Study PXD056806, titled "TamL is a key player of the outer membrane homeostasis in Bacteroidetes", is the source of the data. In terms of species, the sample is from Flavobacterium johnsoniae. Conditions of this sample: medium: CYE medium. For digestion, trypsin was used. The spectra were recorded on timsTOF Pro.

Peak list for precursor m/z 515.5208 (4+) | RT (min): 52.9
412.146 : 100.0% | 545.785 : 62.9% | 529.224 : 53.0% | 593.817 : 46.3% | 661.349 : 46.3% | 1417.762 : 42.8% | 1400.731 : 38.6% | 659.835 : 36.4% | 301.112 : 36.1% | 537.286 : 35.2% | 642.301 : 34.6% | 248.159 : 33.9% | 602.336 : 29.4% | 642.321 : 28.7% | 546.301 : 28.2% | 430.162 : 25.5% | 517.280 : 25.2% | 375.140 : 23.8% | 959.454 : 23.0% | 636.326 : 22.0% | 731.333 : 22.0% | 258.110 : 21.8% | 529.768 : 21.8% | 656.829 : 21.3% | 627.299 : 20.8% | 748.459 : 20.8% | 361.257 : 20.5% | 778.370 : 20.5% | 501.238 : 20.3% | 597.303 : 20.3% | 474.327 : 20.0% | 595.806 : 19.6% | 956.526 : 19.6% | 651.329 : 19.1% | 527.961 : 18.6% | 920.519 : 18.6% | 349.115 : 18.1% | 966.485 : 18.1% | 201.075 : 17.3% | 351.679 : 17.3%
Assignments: 248.159 -> y2; 301.112 -> int(NDA); 412.146 -> b4-H2O; 430.162 -> b4; 474.327 -> y4; 517.280 -> y9++; 529.224 -> b5; 537.286 -> y10-NH3++; 545.785 -> y10++; 593.817 -> y11-NH3++; 602.336 -> y11++; 642.301 -> b6; 651.329 -> y12-NH3++; 659.835 -> y12++; 748.459 -> y6; 1400.731 -> y13-NH3; 1417.762 -> y13
ID: ENDAVLVDLGNGNHHIITK
P(correct): 99%
Modifications: none
Molecular formula: C88H143N27O30
Calculated monoisotopic mass: 2058.0494 Da
Precursor mass error: +2.3 ppm
Explained intensity: 56%
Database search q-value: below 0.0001
Neutral mass: 2058.054 Da
Order not shown by the fragments: E1-A4, N11-N13, T18-K19